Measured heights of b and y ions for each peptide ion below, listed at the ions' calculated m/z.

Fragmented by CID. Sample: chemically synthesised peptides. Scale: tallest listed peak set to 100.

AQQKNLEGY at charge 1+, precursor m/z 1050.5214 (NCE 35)
* 812.426 (100) [b7]
* 683.383 (44) [b6]
* 723.367 (35) [y6]
* 869.448 (35) [b8]
* 851.426 (31) [y7]
* 570.299 (24) [b5]
* 595.272 (14) [y5]
* 456.257 (7) [b4]
* 328.162 (6) [b3]
* 368.145 (2) [y3]
* 979.484 (1) [y8]
* 481.229 (1) [y4]

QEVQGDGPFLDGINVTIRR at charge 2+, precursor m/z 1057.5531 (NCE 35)
* 729.415 (100) [y13^2+]
* 928.569 (40) [y8]
* 929.003 (40) [y17^2+]
* 993.524 (12) [y18^2+]
* 1186.537 (8) [b11]
* 1457.822 (7) [y13]
* 714.305 (4) [b7]
* 657.284 (2) [b6]
* 815.439 (2) [y15^2+]
* 786.928 (1) [y14^2+]
* 871.547 (1) [y7]
* 970.497 (1) [b18^2+]
* 879.468 (1) [y16^2+]
* 758.463 (1) [y6]
* 958.427 (1) [b9]
* 1939.987 (1) [b18]
* 485.235 (1) [b4]
* 652.378 (1) [y11^2+]
* 644.420 (1) [y5]
* 578.844 (1) [y10^2+]
* 700.904 (1) [y12^2+]
* 1071.510 (1) [b10]
* 1043.596 (1) [y9]
* 1470.686 (1) [b14]
* 542.257 (1) [b5]
* 1400.801 (1) [y12]
* 522.301 (1) [y9^2+]
* 357.177 (1) [b3]
* 1986.040 (1) [y18]
* 1569.754 (1) [b15]
* 545.352 (1) [y4]
* 1783.886 (1) [b17]
* 1757.929 (1) [y16]
* 1572.849 (1) [y14]
* 1670.802 (1) [b16]
* 1303.748 (1) [y11]
* 1629.871 (1) [y15]
* 331.220 (1) [y2]

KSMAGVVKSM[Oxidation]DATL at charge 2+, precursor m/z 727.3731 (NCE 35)
* 661.826 (100) [b13^2+]
* 673.370 (94) [b7]
* 653.281 (76) [y6]
* 574.302 (72) [b6]
* 880.444 (60) [y8]
* 575.783 (58) [b11^2+]
* 611.302 (43) [b12^2+]
* 781.376 (42) [y7]
* 801.465 (41) [b8]
* 1036.534 (37) [y10]
* 1325.644 (26) [y13]
* 1107.571 (21) [y11]
* 418.212 (16) [b4]
* 1238.612 (15) [y12]
* 979.513 (12) [y9]
* 663.326 (12) [y13^2+]
* 1150.559 (9) [b11]
* 1221.597 (9) [b12]
* 475.233 (8) [b5]
* 1035.533 (7) [b10]
* 347.175 (6) [b3]
* 518.270 (6) [b10^2+]
* 566.249 (6) [y5]
* 888.497 (6) [b9]
* 401.236 (5) [b8^2+]
* 419.214 (4) [y4]
* 233.150 (3) [y2]
* 554.289 (3) [y11^2+]
* 216.134 (2) [b2]
* 1322.644 (1) [b13]
* 444.752 (1) [b9^2+]
* 304.187 (1) [y3]
* 391.192 (1) [y7^2+]
* 490.260 (1) [y9^2+]
* 337.189 (1) [b7^2+]

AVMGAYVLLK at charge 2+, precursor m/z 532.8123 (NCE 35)
* 447.760 (100) [y8^2+]
* 894.512 (78) [y8]
* 763.471 (46) [y7]
* 635.413 (14) [y5]
* 171.113 (12) [b2]
* 430.212 (10) [b5]
* 302.153 (8) [b3]
* 706.450 (8) [y6]
* 805.428 (8) [b8]
* 918.512 (8) [b9]
* 260.197 (7) [y2]
* 373.281 (5) [y3]
* 692.344 (5) [b7]
* 472.349 (4) [y4]
* 359.175 (3) [b4]
* 593.275 (3) [b6]
* 497.294 (3) [y9^2+]
* 318.210 (1) [y5^2+]
* 993.580 (1) [y9]

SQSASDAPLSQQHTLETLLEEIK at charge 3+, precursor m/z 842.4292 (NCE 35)
* 1155.595 (100) [y21^2+]
* 940.012 (41) [y16^2+]
* 1112.079 (30) [y20^2+]
* 975.531 (24) [y17^2+]
* 1033.044 (18) [y18^2+]
* 1076.560 (17) [y19^2+]
* 647.263 (2) [b7]
* 947.961 (2) [b18^2+]
* 1133.545 (2) [b21^2+]
* 791.428 (2) [y13^2+]
* 631.366 (2) [y5]
* 891.419 (2) [b17^2+]
* 891.486 (2) [y15^2+]
* 576.226 (2) [b6]
* 974.540 (2) [y8]
* 834.944 (1) [y14^2+]
* 663.369 (1) [y11^2+]
* 744.316 (1) [b8]
* 744.450 (1) [y6]
* 727.398 (1) [y12^2+]
* 1190.087 (1) [b22^2+]
* 303.130 (1) [b3]
* 518.282 (1) [y4]
* 776.374 (1) [b15^2+]
* 719.831 (1) [b14^2+]
* 1188.672 (1) [y10]
* 857.400 (1) [b9]
* 374.167 (1) [b4]
* 1087.625 (1) [y9]
* 1219.624 (1) [y22^2+]
* 1004.503 (1) [b19^2+]
* 1072.491 (1) [b11]
* 461.199 (1) [b5]
* 944.432 (1) [b10]
* 669.308 (1) [b13^2+]
* 1325.731 (1) [y11]
* 845.498 (1) [y7]
* 389.239 (1) [y3]
* 260.197 (1) [y2]
* 1337.608 (1) [b13]
* 1069.024 (1) [b20^2+]
* 1453.790 (1) [y12]
* 1200.549 (1) [b12]
* 544.316 (1) [y9^2+]
* 423.253 (1) [y7^2+]
* 1438.656 (1) [b14]
* 316.187 (1) [y5^2+]
* 1680.782 (1) [b16]
* 1551.740 (1) [b15]
* 1581.848 (1) [y13]
* 1894.914 (1) [b18]
* 1879.017 (1) [y16]

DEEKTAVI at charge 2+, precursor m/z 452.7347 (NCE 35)
* 773.368 (100) [b7]
* 660.393 (37) [y6]
* 245.077 (16) [b2]
* 387.187 (16) [b7^2+]
* 674.299 (15) [b6]
* 531.350 (8) [y5]
* 132.102 (7) [y1]
* 374.119 (7) [b3]
* 231.170 (6) [y2]
* 403.255 (2) [y4]
* 337.653 (2) [b6^2+]
* 502.214 (2) [b4]
* 603.262 (1) [b5]
* 395.221 (1) [y7^2+]
* 302.135 (1) [b5^2+]
* 302.207 (1) [y3]
* 266.179 (1) [y5^2+]

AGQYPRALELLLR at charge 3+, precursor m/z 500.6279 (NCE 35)
* 622.380 (100) [y10^2+]
* 540.848 (91) [y9^2+]
* 714.920 (33) [y12^2+]
* 686.409 (29) [y11^2+]
* 420.188 (26) [b4]
* 643.414 (22) [y5]
* 429.235 (19) [b8^2+]
* 257.124 (19) [b3]
* 514.371 (19) [y4]
* 401.287 (17) [y3]
* 550.298 (17) [b10^2+]
* 288.203 (13) [y2]
* 606.840 (12) [b11^2+]
* 493.756 (8) [b9^2+]
* 492.322 (4) [y8^2+]
* 986.505 (3) [b9]
* 857.463 (3) [b8]
* 175.119 (3) [y1]
* 744.379 (2) [b7]
* 663.382 (2) [b12^2+]
* 372.693 (2) [b7^2+]
* 322.211 (1) [y5^2+]
* 378.753 (1) [y6^2+]
* 517.241 (1) [b5]
* 756.498 (1) [y6]
* 673.342 (1) [b6]
* 827.535 (1) [y7]
* 337.174 (1) [b6^2+]
* 1099.589 (1) [b10]
* 414.271 (1) [y7^2+]
* 201.147 (1) [y3^2+]

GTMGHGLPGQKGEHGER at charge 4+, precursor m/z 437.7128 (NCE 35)
* 530.592 (100) [y15^3+]
* 365.516 (95) [y10^3+]
* 547.771 (58) [y10^2+]
* 486.911 (36) [y14^3+]
* 467.904 (22) [y13^3+]
* 499.244 (10) [y9^2+]
* 314.146 (9) [y5^2+]
* 314.158 (9) [y8^3+]
* 404.692 (9) [b9^2+]
* 422.218 (8) [y12^3+]
* 632.823 (7) [y12^2+]
* 654.303 (6) [b7]
* 525.244 (6) [b16^3+]
* 361.183 (5) [y3]
* 406.704 (4) [y7^2+]
* 342.657 (3) [y6^2+]
* 463.223 (3) [b14^3+]
* 159.076 (3) [b2]
* 403.211 (2) [y11^3+]
* 684.306 (2) [y6]
* 249.625 (2) [y4^2+]
* 564.274 (2) [y16^3+]
* 498.242 (2) [y4]
* 175.119 (2) [y1]
* 484.197 (1) [b5]
* 290.117 (1) [b3]
* 482.230 (1) [b15^3+]
* 604.313 (1) [y11^2+]
* 327.655 (1) [b7^2+]
* 625.801 (1) [b13^2+]
* 470.733 (1) [y8^2+]
* 417.536 (1) [b13^3+]
* 376.181 (1) [b8^2+]
* 532.769 (1) [b11^2+]
* 347.138 (1) [b4]
* 541.219 (1) [b6]
* 729.863 (1) [y14^2+]
* 812.401 (1) [y7]
* 561.280 (1) [b12^2+]
* 271.113 (1) [b6^2+]
* 271.472 (1) [y7^3+]
* 701.353 (1) [y13^2+]
* 808.377 (1) [b9]
* 304.162 (1) [y2]
* 181.095 (1) [y3^2+]
* 936.436 (1) [b10]
* 355.515 (1) [b11^3+]
* 209.766 (1) [y5^3+]
* 694.330 (1) [b14^2+]
* 787.362 (1) [b16^2+]
* 242.602 (1) [b5^2+]
* 751.356 (1) [b8]
* 795.384 (1) [y15^2+]

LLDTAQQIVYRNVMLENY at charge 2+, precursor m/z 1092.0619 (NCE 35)
* 944.503 (100) [b16^2+]
* 1514.833 (94) [b13]
* 1645.873 (67) [b14]
* 1001.525 (63) [b17^2+]
* 1758.957 (55) [b15]
* 823.440 (49) [b14^2+]
* 1301.721 (40) [b11]
* 879.982 (40) [b15^2+]
* 1201.567 (39) [y9]
* 757.920 (30) [b13^2+]
* 1038.504 (29) [y8]
* 669.291 (27) [y5]
* 538.251 (23) [y4]
* 982.557 (21) [b9]
* 1300.635 (20) [y10]
* 1415.764 (18) [b12]
* 883.488 (17) [b8]
* 1145.620 (16) [b10]
* 425.167 (9) [y3]
* 870.941 (9) [y14^2+]
* 1888.000 (9) [b16]
* 1413.719 (9) [y11]
* 770.404 (9) [b7]
* 882.403 (9) [y7]
* 768.360 (7) [y6]
* 1541.778 (6) [y12]
* 708.386 (6) [b12^2+]
* 642.346 (6) [b6]
* 978.978 (5) [y16^2+]
* 771.393 (4) [y12^2+]
* 1669.837 (4) [y13]
* 651.364 (3) [b11^2+]
* 835.422 (3) [y13^2+]
* 514.287 (2) [b5]
* 1740.874 (2) [y14]
* 921.464 (2) [y15^2+]
* 1035.520 (2) [y17^2+]
* 443.250 (1) [b4]
* 342.202 (1) [b3]
* 707.363 (1) [y11^2+]
* 1841.921 (1) [y15]
* 601.287 (1) [y9^2+]
* 1956.948 (1) [y16]

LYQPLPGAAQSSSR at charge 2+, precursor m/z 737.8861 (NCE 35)
* 1070.559 (100) [y11]
* 860.422 (50) [y9]
* 615.350 (28) [b5]
* 599.812 (27) [y12^2+]
* 405.213 (16) [b3]
* 681.344 (11) [y13^2+]
* 430.715 (7) [y9^2+]
* 535.783 (6) [y11^2+]
* 277.155 (5) [b2]
* 706.348 (5) [y7]
* 635.311 (4) [y6]
* 712.403 (3) [b6]
* 564.274 (3) [y5]
* 911.499 (2) [b9]
* 436.215 (2) [y4]
* 487.257 (2) [y10^2+]
* 1039.557 (2) [b10]
* 840.461 (2) [b8]
* 502.266 (2) [b4]
* 763.369 (2) [y8]
* 1198.617 (2) [y12]
* 973.506 (1) [y10]
* 1213.621 (1) [b12]
* 769.424 (1) [b7]
* 1300.653 (1) [b13]
* 262.151 (1) [y2]
* 349.183 (1) [y3]
* 1126.589 (1) [b11]
* 353.678 (1) [y7^2+]

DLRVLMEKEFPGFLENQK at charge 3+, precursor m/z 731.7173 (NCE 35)
* 932.484 (100) [y8]
* 631.334 (53) [b10^2+]
* 631.341 (53) [y5]
* 857.455 (34) [b7]
* 597.372 (20) [b5]
* 557.800 (19) [b9^2+]
* 1079.552 (19) [y9]
* 466.745 (17) [y8^2+]
* 835.431 (17) [y7]
* 985.550 (15) [b8]
* 540.280 (14) [y9^2+]
* 902.969 (11) [b15^2+]
* 1024.020 (10) [b17^2+]
* 1261.661 (9) [b10]
* 518.257 (9) [y4]
* 668.848 (8) [y11^2+]
* 838.447 (8) [b14^2+]
* 1114.593 (7) [b9]
* 778.409 (7) [y6]
* 959.990 (6) [b16^2+]
* 389.214 (6) [y3]
* 1208.595 (6) [y10]
* 983.017 (6) [y16^2+]
* 385.219 (6) [b3]
* 484.288 (5) [b4]
* 781.905 (5) [b13^2+]
* 708.371 (4) [b12^2+]
* 679.860 (4) [b11^2+]
* 904.966 (3) [y15^2+]
* 493.279 (3) [b8^2+]
* 798.890 (3) [y13^2+]
* 604.801 (2) [y10^2+]
* 855.432 (2) [y14^2+]
* 275.171 (1) [y2]
* 229.118 (1) [b2]
* 1336.690 (1) [y11]
* 418.219 (1) [y7^2+]
* 429.231 (1) [b7^2+]
* 299.190 (1) [b5^2+]
* 316.174 (1) [y5^2+]
* 1039.559 (1) [y17^2+]
* 1415.735 (1) [b12]
* 1804.930 (1) [b15]
* 1465.732 (1) [y12]
* 1358.714 (1) [b11]

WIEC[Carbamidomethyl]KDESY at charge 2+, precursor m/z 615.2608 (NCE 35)
* 930.351 (100) [y7]
* 801.308 (22) [y6]
* 961.408 (20) [b7]
* 300.171 (19) [b2]
* 1048.440 (18) [b8]
* 269.113 (13) [y2]
* 524.724 (13) [b8^2+]
* 429.213 (7) [b3]
* 589.244 (7) [b4]
* 1043.435 (6) [y8]
* 182.081 (5) [y1]
* 641.278 (5) [y5]
* 832.366 (4) [b6]
* 481.208 (3) [b7^2+]
* 717.339 (2) [b5]
* 522.221 (2) [y8^2+]
* 513.183 (2) [y4]
* 465.679 (1) [y7^2+]
* 398.156 (1) [y3]
* 416.687 (1) [b6^2+]
* 359.173 (1) [b5^2+]
* 401.158 (1) [y6^2+]
* 321.142 (1) [y5^2+]

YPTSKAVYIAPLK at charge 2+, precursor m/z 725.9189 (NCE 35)
* 704.434 (100) [y6]
* 644.387 (96) [y12^2+]
* 595.861 (82) [y11^2+]
* 596.324 (82) [b11^2+]
* 874.540 (80) [y8]
* 1094.588 (77) [b10]
* 357.250 (66) [y3]
* 1023.551 (52) [b9]
* 652.866 (43) [b12^2+]
* 803.503 (42) [y7]
* 577.298 (41) [b5]
* 1089.667 (37) [y10]
* 1190.714 (35) [y11]
* 1304.725 (33) [b12]
* 428.287 (30) [y4]
* 648.335 (28) [b6]
* 747.404 (27) [b7]
* 449.203 (22) [b4]
* 1002.635 (20) [y9]
* 541.371 (19) [y5]
* 910.467 (18) [b8]
* 1191.641 (16) [b11]
* 545.337 (16) [y10^2+]
* 260.197 (10) [y2]
* 512.279 (10) [b9^2+]
* 261.123 (10) [b2]
* 362.171 (9) [b3]
* 1287.767 (8) [y12]
* 374.205 (5) [b7^2+]
* 402.255 (4) [y7^2+]
* 547.798 (1) [b10^2+]

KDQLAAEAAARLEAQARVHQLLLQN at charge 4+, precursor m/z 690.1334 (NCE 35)
* 796.115 (100) [y22^3+]
* 758.421 (52) [y21^3+]
* 597.011 (23) [y15^3+]
* 877.144 (17) [y24^3+]
* 720.054 (17) [b20^3+]
* 838.802 (9) [y23^3+]
* 677.368 (8) [b19^3+]
* 827.426 (5) [b8]
* 668.048 (3) [y18^3+]
* 243.140 (3) [b4^2+]
* 261.119 (3) [y2]
* 244.129 (3) [b2]
* 374.203 (2) [y3]
* 374.224 (2) [y9^3+]
* 1015.548 (2) [b19^2+]
* 756.389 (2) [b7]
* 598.659 (1) [b17^3+]
* 620.690 (1) [y16^3+]
* 865.489 (1) [y7]
* 487.287 (1) [y4]
* 1192.661 (1) [b22^2+]
* 600.372 (1) [y5]
* 728.430 (1) [y6]
* 1249.203 (1) [b23^2+]
* 631.682 (1) [b18^3+]
* 711.063 (1) [y19^3+]
* 833.138 (1) [b23^3+]
* 1193.669 (1) [y22^2+]
* 819.434 (1) [b16^2+]
* 1136.120 (1) [b21^2+]
* 1137.127 (1) [y21^2+]
* 556.309 (1) [b5]
* 947.019 (1) [b18^2+]
* 1079.577 (1) [b20^2+]
* 734.742 (1) [y20^3+]
* 563.304 (1) [b11^2+]
* 895.013 (1) [y15^2+]
* 485.254 (1) [b10^2+]
* 485.272 (1) [b4]
* 760.421 (1) [y13^2+]
* 644.369 (1) [y17^3+]
* 695.899 (1) [y12^2+]
* 897.484 (1) [b17^2+]
* 1191.696 (1) [y10]
* 627.346 (1) [b6]
* 898.463 (1) [b9]
* 660.381 (1) [y11^2+]
* 1001.569 (1) [y18^2+]
* 964.557 (1) [y8]
* 372.188 (1) [b3]
* 816.963 (1) [y14^2+]
* 930.532 (1) [y16^2+]
* 544.978 (1) [y14^3+]
* 1120.659 (1) [y9]
* 1101.609 (1) [y20^2+]
* 482.782 (1) [y8^2+]
* 413.567 (1) [b12^3+]
* 440.590 (1) [y11^3+]
* 1066.090 (1) [y19^2+]
* 414.217 (1) [b8^2+]
* 433.248 (1) [y7^2+]
* 314.177 (1) [b6^2+]
* 375.872 (1) [b11^3+]
* 480.260 (1) [b14^3+]
* 464.269 (1) [y12^3+]
* 397.903 (1) [y10^3+]
* 1438.765 (1) [b14]
* 1367.728 (1) [b13]
* 1125.601 (1) [b11]
* 684.367 (1) [b13^2+]
* 507.283 (1) [y13^3+]
* 1238.685 (1) [b12]
* 1566.823 (1) [b15]
* 1257.699 (1) [y23^2+]
* 1390.791 (1) [y12]